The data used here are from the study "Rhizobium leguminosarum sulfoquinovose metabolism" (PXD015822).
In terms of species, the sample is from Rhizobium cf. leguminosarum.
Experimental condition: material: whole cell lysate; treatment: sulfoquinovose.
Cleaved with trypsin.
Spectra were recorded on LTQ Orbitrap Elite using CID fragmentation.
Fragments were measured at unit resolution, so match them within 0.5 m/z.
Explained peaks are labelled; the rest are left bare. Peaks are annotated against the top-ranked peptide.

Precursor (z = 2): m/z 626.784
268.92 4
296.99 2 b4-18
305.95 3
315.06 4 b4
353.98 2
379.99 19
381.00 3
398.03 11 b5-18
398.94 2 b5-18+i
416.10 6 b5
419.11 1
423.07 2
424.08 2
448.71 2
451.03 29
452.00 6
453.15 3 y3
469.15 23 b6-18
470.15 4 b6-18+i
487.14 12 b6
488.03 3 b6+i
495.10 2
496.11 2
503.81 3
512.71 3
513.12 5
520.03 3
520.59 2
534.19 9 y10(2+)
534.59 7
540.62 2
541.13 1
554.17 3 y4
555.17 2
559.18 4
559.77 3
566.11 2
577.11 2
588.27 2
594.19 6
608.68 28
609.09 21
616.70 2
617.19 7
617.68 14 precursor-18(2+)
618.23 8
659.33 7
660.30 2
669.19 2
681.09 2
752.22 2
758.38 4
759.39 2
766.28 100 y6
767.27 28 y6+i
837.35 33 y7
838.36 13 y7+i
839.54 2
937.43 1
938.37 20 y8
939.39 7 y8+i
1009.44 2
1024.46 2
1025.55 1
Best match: EGGATAPDTFMR
P(correct): 99%
Chemical formula: C52H81N15O19S; Matched intensity: 58%; Cleavages seen: 6 of 11; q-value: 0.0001; Order taken from the database: E1-G2, G3-A4, P7-D8, F10-R12